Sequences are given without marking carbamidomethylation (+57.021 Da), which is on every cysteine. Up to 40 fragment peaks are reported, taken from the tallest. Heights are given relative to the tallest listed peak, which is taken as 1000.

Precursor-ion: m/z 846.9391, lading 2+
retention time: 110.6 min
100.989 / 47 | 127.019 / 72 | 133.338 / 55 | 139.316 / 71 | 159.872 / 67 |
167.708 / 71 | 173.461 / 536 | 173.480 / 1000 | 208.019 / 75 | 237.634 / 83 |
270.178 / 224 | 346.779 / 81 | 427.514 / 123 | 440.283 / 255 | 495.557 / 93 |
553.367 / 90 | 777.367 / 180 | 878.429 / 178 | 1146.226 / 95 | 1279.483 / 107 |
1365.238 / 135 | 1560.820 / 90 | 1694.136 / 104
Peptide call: (+43.01)-LILGLMMTPAEFDAK
Confidence: uncertain
Peak labels: 777.367 [y7+], 878.429 [y8+], 270.178 [b2+], 440.283 [b4+], 553.367 [b5+]

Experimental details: Material from Labeo rohita was analysed. Recorded for this sample: material: intestine tissue; treatment: vehicle (PBS injection); time: 48 hours post infection. Proteolytic enzyme: trypsin. Spectra were recorded on Orbitrap Fusion using HCD fragmentation.